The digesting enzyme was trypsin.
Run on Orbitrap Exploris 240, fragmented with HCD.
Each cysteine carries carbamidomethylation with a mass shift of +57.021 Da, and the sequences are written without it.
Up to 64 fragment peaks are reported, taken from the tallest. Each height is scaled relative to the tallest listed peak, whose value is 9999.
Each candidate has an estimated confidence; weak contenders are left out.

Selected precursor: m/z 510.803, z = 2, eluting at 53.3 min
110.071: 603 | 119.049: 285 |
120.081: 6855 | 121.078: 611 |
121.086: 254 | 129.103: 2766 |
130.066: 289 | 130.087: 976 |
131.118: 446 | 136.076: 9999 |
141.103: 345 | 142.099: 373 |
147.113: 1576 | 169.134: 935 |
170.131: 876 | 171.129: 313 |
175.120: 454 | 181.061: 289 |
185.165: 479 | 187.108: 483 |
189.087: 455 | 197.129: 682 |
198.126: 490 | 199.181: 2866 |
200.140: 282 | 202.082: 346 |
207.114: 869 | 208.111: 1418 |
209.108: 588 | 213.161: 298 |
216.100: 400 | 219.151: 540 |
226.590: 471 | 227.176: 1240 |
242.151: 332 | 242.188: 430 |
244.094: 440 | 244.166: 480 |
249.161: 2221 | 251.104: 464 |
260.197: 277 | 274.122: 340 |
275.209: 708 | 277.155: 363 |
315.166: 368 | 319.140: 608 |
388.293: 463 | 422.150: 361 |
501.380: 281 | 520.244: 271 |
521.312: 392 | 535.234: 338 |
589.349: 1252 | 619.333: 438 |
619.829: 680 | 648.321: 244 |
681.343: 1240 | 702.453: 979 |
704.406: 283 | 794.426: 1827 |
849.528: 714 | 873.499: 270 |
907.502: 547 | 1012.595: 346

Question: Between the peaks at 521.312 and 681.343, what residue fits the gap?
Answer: The match is cysteine (C) with carbamidomethylation: gap 160.031, residue mass 160.031.

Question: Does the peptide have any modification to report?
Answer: None to report.

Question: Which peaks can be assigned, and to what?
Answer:
y1	147.11
y2	260.20
y4	521.31
y5	681.34
y6	794.43
y7	907.50
b2	227.18
y1-H2O	129.10
y1-NH3	130.09
y2-H2O	242.19
a2	199.18
internal-CFN	422.15
internal-ICFN	535.23
Imm-F	120.08
Imm-F isotope	121.09

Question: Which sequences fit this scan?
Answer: ILICFNLK
Confidence: 99%
Another precursor seems to contribute: YLQDYFSNILKK, charge 3, m/z 511.28; its peaks: y2 275.21, b2 277.16, y3 388.29, y4 501.38, b4 520.24, y6 702.45, y7 849.53